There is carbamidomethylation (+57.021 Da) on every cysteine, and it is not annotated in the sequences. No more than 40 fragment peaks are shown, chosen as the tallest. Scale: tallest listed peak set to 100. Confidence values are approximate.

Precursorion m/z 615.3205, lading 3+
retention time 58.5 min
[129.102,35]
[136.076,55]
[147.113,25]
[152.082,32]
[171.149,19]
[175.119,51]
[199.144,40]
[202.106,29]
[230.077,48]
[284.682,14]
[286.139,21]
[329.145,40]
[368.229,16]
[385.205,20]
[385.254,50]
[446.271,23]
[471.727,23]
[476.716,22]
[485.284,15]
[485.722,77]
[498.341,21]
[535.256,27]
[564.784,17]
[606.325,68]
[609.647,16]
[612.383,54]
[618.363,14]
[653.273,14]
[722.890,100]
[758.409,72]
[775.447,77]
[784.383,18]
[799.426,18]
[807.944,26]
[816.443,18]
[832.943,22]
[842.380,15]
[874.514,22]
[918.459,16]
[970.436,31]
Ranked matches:
1. NDVAPTLMSVPQYRPR, probability 90%
Molecular formula: C80H130N24O24S
Mass error: -0.7 ppm
Intensity explained: 35%
Bonds covered: 5 of 15
Peak identities: 136.08 imm. Y; 175.12 y1; 230.08 b2; 286.14 DVA internal; 329.15 b3; 609.65 p-NH3^3; 722.89 y12^2; 758.41 y13^2; 799.43 y6-NH3; 807.94 y14^2; 816.44 y6

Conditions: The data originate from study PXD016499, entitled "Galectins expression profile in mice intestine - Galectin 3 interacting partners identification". Taxon: Mus musculus. Conditions of this sample: strain: C57BL/6; material: jejunum enterocytes. Protein digestion was performed with trypsin. Precursors were fragmented using HCD.